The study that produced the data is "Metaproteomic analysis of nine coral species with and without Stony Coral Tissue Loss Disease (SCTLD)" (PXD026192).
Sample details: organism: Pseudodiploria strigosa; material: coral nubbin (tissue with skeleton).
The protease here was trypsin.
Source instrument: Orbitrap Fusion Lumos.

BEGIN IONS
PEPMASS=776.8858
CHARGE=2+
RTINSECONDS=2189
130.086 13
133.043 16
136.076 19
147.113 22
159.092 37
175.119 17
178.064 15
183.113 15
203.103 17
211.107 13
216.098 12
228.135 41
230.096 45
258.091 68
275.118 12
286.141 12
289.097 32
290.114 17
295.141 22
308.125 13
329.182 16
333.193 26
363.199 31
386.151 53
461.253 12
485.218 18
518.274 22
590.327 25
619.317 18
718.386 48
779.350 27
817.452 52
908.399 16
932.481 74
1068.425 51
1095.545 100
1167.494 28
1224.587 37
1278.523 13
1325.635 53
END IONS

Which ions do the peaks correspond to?
y1 +R	175.12
y3 +TS	363.20
y5 +NI	590.33
y6 +Q	718.39
y7 +V	817.45
y8 +D	932.48
y9 +Y	1095.55
y10 +E	1224.59
y11 +T	1325.64
b2 +LN	228.14
b3 +T	329.18
b2-17	211.11
internal NT	216.10
immonium Y	136.08

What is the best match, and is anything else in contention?
LNTEYDVQNITSR [99%]

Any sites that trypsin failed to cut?
Missed sites: 0.